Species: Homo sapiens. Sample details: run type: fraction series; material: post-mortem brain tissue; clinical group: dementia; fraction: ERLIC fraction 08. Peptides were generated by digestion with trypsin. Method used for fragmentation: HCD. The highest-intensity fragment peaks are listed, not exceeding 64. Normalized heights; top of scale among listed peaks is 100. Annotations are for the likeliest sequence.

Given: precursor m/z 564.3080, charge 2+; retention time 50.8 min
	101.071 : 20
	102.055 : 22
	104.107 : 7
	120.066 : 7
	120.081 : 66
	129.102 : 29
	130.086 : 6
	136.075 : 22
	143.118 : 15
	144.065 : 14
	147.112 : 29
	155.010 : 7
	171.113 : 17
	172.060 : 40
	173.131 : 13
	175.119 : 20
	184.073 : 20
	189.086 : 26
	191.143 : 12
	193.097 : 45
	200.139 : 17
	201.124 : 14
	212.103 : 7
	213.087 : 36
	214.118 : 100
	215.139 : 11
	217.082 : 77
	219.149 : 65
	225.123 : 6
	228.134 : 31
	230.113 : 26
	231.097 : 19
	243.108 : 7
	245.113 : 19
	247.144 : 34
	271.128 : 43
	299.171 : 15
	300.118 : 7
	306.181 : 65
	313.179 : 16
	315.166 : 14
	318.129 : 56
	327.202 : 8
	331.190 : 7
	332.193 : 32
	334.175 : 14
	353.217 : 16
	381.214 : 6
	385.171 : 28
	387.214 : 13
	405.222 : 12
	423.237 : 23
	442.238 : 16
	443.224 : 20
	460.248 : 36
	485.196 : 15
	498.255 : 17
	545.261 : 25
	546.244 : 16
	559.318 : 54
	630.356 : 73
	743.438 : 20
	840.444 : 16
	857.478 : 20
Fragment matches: 101.071 is immonium Q, 102.055 is immonium E, 129.102 is y1-H2O, 130.086 is y1-NH3, 144.065 is a1, 147.112 is y1, 172.060 is b1, 200.139 is y2-H2O, 201.124 is y2-NH3, 271.128 is b2, 299.171 is internal-NLA, 315.166 is y3-NH3, 327.202 is internal-VNL, 332.193 is y3, 385.171 is b3, 442.238 is y4-H2O, 443.224 is y4-NH3, 460.248 is y4, 498.255 is b4, 559.318 is y5, 630.356 is y6, 743.438 is y7, 857.478 is y8
Top hit: [Acetyl]-EVNLAVQNAK
Chance of being right: 99%
PTMs: acetylation on the N-terminus
Theoretical neutral mass: 1126.5982 Da
Mass error: +2.8 ppm
Explained intensity: 37%
Cleavages seen: 8 of 9
Observed mass: 1126.601 Da
Order taken from the database: N8-A9